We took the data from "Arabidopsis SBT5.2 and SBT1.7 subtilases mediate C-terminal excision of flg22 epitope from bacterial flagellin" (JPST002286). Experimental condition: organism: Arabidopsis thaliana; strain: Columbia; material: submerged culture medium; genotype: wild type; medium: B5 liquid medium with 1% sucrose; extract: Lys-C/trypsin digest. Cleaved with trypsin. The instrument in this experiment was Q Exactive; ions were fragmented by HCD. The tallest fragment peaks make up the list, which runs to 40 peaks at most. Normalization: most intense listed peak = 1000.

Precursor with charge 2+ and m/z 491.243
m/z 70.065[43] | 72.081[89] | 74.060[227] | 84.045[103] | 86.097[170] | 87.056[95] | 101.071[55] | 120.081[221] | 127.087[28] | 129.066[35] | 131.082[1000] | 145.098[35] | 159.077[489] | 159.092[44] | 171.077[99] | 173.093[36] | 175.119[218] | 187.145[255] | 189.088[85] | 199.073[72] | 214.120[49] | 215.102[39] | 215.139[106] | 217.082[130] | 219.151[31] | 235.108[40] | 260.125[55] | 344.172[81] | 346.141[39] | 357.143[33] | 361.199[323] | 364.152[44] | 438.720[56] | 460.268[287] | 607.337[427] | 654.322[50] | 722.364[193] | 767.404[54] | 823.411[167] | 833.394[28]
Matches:
1) SATDFVWR: 99%
PTMs: none | Elemental formula: C45H64N12O13 | Share of listed intensity explained: 77% | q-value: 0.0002 | Observed mass: 980.471 Da | Stretches of unproven order: S1-A2
Explained peaks:
175.119,y1
361.199,y2
460.268,y3
607.337,y4
722.364,y5
823.411,y6
159.077,b2
260.125,b3
344.172,y2-NH3
438.720,y7-H2O^2
357.143,b4-H2O
131.082,a2
145.098,AT-CO internal
173.093,AT internal
189.088,TD-CO internal
199.073,TD-H2O internal
217.082,TD internal
346.141,TDF-H2O internal
364.152,TDF internal
72.081,imm(V)
74.060,imm(T)
120.081,imm(F)
159.092,imm(W)